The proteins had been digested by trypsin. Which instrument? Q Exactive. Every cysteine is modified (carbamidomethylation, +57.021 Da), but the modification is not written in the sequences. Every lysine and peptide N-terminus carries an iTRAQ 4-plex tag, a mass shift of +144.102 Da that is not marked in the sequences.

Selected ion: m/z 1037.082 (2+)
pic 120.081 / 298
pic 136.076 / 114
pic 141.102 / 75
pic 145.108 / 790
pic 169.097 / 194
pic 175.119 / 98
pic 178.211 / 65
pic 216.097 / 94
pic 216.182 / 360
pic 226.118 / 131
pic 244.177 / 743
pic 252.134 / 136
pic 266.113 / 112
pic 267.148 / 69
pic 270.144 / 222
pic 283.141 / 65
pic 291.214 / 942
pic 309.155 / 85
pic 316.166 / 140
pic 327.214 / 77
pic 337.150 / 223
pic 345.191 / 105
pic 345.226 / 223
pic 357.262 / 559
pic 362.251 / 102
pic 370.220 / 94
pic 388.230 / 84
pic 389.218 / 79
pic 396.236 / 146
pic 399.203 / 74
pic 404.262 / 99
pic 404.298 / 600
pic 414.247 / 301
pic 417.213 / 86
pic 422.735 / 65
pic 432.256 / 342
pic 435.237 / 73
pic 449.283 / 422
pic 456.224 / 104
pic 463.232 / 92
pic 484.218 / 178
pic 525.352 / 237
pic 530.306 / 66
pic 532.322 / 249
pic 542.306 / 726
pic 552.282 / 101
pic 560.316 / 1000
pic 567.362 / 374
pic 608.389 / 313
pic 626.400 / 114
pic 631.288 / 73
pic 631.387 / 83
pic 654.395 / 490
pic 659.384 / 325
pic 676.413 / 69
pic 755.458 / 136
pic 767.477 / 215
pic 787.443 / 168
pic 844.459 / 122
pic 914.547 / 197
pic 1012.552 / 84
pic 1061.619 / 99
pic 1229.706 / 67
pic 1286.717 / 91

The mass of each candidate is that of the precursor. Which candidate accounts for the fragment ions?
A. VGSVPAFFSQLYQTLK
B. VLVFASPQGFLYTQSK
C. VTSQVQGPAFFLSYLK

Choice C, VTSQVQGPAFFLSYLK.

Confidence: confident
Labelled peaks: {"F immonium": 120.08, "Y immonium": 136.08, "PA-CO internal": 141.10, "intact tag": 145.11, "PA internal": 169.10, "SQ internal": 216.10, "a1": 216.18, "GPA internal": 226.12, "b1": 244.18, "QGP internal": 283.14, "y1": 291.21, "PAF internal": 316.17, "b2-H2O": 327.21, "b2": 345.23, "a3": 404.26, "y2": 404.30, "b3-H2O": 414.25, "b3": 432.26, "PAFF internal": 463.23, "a4": 532.32, "b4-H2O": 542.31, "b4": 560.32, "y3": 567.36, "a5": 631.39, "y4": 654.40, "b5": 659.38, "y5": 767.48, "b6": 787.44, "b7": 844.46, "y6": 914.55, "b9": 1012.55, "y7": 1061.62, "y9": 1229.71, "y10": 1286.72}